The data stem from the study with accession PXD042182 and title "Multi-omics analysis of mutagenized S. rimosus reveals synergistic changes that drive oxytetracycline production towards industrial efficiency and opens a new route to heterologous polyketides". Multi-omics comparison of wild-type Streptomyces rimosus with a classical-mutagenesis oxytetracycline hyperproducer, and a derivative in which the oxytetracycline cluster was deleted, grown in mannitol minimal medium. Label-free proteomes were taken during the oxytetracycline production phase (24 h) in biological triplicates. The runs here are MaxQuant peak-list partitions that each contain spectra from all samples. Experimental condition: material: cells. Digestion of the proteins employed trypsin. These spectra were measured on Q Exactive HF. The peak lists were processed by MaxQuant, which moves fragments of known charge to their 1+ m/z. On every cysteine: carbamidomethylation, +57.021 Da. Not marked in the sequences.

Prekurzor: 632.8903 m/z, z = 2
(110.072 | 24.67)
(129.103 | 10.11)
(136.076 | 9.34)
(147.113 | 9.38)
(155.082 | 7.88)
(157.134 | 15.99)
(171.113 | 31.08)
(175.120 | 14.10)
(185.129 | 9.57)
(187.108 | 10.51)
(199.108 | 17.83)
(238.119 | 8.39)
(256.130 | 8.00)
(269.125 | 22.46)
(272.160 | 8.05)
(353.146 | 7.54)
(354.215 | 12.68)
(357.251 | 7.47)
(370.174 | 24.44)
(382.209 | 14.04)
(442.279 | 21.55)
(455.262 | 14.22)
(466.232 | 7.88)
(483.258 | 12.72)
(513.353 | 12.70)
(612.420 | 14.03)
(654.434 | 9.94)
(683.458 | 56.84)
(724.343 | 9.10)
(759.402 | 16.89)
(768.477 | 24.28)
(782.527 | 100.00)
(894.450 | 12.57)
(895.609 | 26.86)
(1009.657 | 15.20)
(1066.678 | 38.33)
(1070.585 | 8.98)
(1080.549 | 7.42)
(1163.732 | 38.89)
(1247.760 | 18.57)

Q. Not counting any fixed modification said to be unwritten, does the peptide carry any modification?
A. No modifications to list.

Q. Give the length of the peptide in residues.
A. It contains 12 residues.

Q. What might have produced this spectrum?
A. TPGNIVAVRPLK
Confidence in the match: 0.99

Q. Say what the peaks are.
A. {"y(1)-H2O+": 129.103, "y(1)+": 147.113, "internal PG": 155.082, "a(2)+": 171.113, "b(2)+": 199.108, "b(3)-H2O+": 238.119, "b(3)+": 256.130, "internal PGN": 269.125, "b(4)-NH3+": 353.146, "y(3)+": 357.251, "b(4)+": 370.174, "internal PGNI": 382.209, "a(5)+": 455.262, "b(5)-NH3+": 466.232, "b(5)+": 483.258, "y(4)+": 513.353, "y(5)+": 612.420, "y(6)+": 683.458, "y(7)+": 782.527, "y(8)+": 895.609, "y(9)+": 1009.657, "y(10)+": 1066.678, "y(11)+": 1163.732}

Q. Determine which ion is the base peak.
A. That's y(7)+ at m/z 782.527, in other words the last 7 residues (VAVRPLK), charge 1+.

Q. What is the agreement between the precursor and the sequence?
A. m/z (calc) = 632.8904; error = -0.2 ppm.

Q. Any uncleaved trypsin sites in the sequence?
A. None were missed.

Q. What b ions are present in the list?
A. b2, b3, b4 and b5.